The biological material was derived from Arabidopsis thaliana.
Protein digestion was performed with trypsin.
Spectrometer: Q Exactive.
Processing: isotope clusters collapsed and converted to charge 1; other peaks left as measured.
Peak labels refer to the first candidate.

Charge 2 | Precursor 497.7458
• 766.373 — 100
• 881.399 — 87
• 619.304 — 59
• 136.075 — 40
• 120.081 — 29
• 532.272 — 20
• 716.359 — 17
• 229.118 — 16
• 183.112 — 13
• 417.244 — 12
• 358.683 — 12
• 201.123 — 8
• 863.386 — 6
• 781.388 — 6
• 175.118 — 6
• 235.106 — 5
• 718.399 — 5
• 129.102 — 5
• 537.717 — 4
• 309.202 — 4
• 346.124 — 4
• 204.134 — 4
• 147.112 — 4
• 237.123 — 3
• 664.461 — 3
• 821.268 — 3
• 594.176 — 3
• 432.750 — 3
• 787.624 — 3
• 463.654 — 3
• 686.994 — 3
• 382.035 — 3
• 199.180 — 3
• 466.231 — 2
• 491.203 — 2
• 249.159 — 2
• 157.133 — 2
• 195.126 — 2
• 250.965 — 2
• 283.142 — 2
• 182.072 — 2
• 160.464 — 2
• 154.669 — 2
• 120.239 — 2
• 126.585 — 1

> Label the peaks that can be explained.
120.081  immonium F
175.118  y1
201.123  a2
229.118  b2
235.106  int. FS
417.244  y3
532.272  y4
619.304  y5
766.373  y6
863.386  y7-18
881.399  y7

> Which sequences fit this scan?
IDFSDLER
Assignment confidence: 0.99
Also possible: none in contention

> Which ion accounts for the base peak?
At m/z 766.373 the ion is y6, which denotes the last 6 residues (FSDLER), charge 1+.

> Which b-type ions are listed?
b2.